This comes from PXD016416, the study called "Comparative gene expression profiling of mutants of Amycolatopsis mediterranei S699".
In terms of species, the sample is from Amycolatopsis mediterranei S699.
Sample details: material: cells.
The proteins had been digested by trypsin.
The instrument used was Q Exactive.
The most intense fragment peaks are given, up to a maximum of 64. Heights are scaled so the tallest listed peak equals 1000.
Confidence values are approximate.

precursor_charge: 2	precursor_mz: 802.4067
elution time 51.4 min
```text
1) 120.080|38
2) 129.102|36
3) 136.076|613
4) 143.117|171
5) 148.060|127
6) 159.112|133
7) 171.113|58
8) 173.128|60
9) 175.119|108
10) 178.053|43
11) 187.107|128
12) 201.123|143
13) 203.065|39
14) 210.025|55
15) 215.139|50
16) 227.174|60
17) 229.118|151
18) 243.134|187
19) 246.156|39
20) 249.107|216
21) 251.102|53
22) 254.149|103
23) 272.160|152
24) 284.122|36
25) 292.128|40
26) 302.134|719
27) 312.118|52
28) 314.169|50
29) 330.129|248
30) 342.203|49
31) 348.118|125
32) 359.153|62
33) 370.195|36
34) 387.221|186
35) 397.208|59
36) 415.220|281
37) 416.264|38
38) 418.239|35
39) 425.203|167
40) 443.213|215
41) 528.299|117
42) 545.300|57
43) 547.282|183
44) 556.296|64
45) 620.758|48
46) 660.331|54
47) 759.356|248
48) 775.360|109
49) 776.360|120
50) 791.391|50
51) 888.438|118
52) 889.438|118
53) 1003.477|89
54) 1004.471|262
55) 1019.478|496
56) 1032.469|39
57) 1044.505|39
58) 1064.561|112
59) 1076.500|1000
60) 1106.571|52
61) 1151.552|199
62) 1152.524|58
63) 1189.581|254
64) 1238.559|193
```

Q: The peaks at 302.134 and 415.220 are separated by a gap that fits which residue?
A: The interval measures 113.086 and matches leucine or isoleucine (L/I), residue mass 113.084.

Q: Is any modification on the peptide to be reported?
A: No, none to report.

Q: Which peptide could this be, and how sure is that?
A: SVDLLGPYPDEATAR 0.90

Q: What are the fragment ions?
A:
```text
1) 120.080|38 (n/a)
2) 129.102|36 (n/a)
3) 136.076|613 (immonium Y)
4) 143.117|171 (int. LG-28)
5) 148.060|127 (n/a)
6) 159.112|133 (a2)
7) 171.113|58 (int. LG)
8) 173.128|60 (n/a)
9) 175.119|108 (y1)
10) 178.053|43 (n/a)
11) 187.107|128 (b2)
12) 201.123|143 (int. DL-28)
13) 203.065|39 (n/a)
14) 210.025|55 (n/a)
15) 215.139|50 (n/a)
16) 227.174|60 (int. LL)
17) 229.118|151 (int. DL)
18) 243.134|187 (n/a)
19) 246.156|39 (y2)
20) 249.107|216 (n/a)
21) 251.102|53 (n/a)
22) 254.149|103 (n/a)
23) 272.160|152 (n/a)
24) 284.122|36 (b3-18)
25) 292.128|40 (n/a)
26) 302.134|719 (b3)
27) 312.118|52 (n/a)
28) 314.169|50 (n/a)
29) 330.129|248 (n/a)
30) 342.203|49 (int. DLL)
31) 348.118|125 (n/a)
32) 359.153|62 (n/a)
33) 370.195|36 (n/a)
34) 387.221|186 (a4)
35) 397.208|59 (b4-18)
36) 415.220|281 (b4)
37) 416.264|38 (n/a)
38) 418.239|35 (y4)
39) 425.203|167 (n/a)
40) 443.213|215 (n/a)
41) 528.299|117 (b5)
42) 545.300|57 (n/a)
43) 547.282|183 (y5)
44) 556.296|64 (n/a)
45) 620.758|48 (n/a)
46) 660.331|54 (n/a)
47) 759.356|248 (y7)
48) 775.360|109 (n/a)
49) 776.360|120 (n/a)
50) 791.391|50 (n/a)
51) 888.438|118 (n/a)
52) 889.438|118 (n/a)
53) 1003.477|89 (n/a)
54) 1004.471|262 (n/a)
55) 1019.478|496 (y9)
56) 1032.469|39 (n/a)
57) 1044.505|39 (n/a)
58) 1064.561|112 (n/a)
59) 1076.500|1000 (y10)
60) 1106.571|52 (n/a)
61) 1151.552|199 (n/a)
62) 1152.524|58 (n/a)
63) 1189.581|254 (y11)
64) 1238.559|193 (n/a)
```

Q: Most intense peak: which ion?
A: Peak m/z 1076.500 -> y10: the last 10 residues (GPYPDEATAR), charge 1+.

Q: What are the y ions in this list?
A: y1, y2, y4, y5, y7, y9, y10 and y11.

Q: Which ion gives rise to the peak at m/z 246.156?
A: The identity of the m/z 246.156 peak is y2: the last 2 residues (AR), charge 1+.